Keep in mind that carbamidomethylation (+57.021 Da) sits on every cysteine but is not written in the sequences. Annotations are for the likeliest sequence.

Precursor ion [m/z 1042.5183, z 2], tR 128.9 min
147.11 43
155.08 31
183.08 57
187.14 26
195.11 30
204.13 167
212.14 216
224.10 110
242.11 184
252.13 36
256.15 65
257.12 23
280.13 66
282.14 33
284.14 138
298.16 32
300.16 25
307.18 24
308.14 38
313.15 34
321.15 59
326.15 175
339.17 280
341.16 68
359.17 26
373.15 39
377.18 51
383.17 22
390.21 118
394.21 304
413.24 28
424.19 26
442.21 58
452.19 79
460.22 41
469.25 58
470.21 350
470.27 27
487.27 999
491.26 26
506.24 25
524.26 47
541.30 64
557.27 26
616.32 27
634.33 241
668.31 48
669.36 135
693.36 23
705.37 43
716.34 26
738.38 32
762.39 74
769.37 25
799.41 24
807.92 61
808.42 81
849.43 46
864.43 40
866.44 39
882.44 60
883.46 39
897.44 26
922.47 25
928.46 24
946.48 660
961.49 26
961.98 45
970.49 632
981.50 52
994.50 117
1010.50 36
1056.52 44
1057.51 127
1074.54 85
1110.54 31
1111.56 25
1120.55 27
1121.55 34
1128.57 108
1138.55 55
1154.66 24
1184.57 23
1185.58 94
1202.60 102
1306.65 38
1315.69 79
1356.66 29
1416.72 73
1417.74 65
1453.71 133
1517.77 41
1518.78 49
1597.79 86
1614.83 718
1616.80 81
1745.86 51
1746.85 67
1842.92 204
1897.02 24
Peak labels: y1 +K 147.11 | y2 +G 204.13 | y3 +W 390.21 | y4 +P 487.27 | y5 +F 634.33 | y6 +A 705.37 | y7 +G 762.39 | y8 +S 849.43 | y9 +P 946.48 | y10 +Q 1074.54 | y11 +Q 1202.60 | y12 +L 1315.69 | y13 +T 1416.72 | y14 +T 1517.77 | y15 +P 1614.83 | y15++ 807.92 | y16 +M 1745.86 | y17 +P 1842.92 | y18++ +P 970.49 | b3 +SGP 242.11 | b4 +P 339.17 | b5 +M 470.21 | b7 +PT 668.31 | b9 +TL 882.44 | b10 +Q 1010.50 | b11 +Q 1138.55 | y4-H2O 469.25 | y9-H2O 928.46 | y10-H2O 1056.52 | y10-NH3 1057.51 | y11-H2O 1184.57 | y11-NH3 1185.58 | y15-NH3++ 799.41 | y18-H2O++ 961.49 | y18-NH3++ 961.98 | b3-H2O 224.10 | b4-H2O 321.15 | b5-H2O 452.19 | b9-H2O 864.43 | b11-H2O 1120.55 | a5 442.21 | int GP 155.08 | int PP 195.11 | int GPP 252.13 | int PW-CO 256.15 | int QQ 257.12 | int PTT-H2O 282.14 | int PW 284.14 | int PTT 300.16 | int QPS 313.15 | int PPM 326.15 | int PWG 341.16 | int GPPM 383.17 | int PTTL 413.24 | int PSGAF 460.22 | int PPMPT 524.26 | int PTTLQ 541.30 | int PSGAFP 557.27 | int PTTLQQ 669.36 | y15++ isotope 808.42 | b11-H2O isotope 1121.55 | y14 isotope 1518.78 | y16 isotope 1746.85
Suggested sequence: SGPPMPTTLQQPSGAFPWGK (prob. 99%)
Modifications: none
Mass error: +1.1 ppm
Explained intensity: 79%
Cleavages seen: 18 of 19
Precursor neutral mass: 2083.022 Da
Order taken from the database: S1-G2

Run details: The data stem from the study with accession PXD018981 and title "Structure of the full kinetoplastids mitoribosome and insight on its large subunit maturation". Organisms in this study: Leishmania tarentolae and Trypanosoma cruzi cruzi. Cryo-EM study of mitoribosomes purified from the kinetoplastid parasites Leishmania tarentolae and Trypanosoma cruzi. Proteomics of the purified mitoribosome samples identifies their protein composition. The two species are analysed separately, without a treatment comparison. Proteolysis: trypsin. The data come from Q Exactive.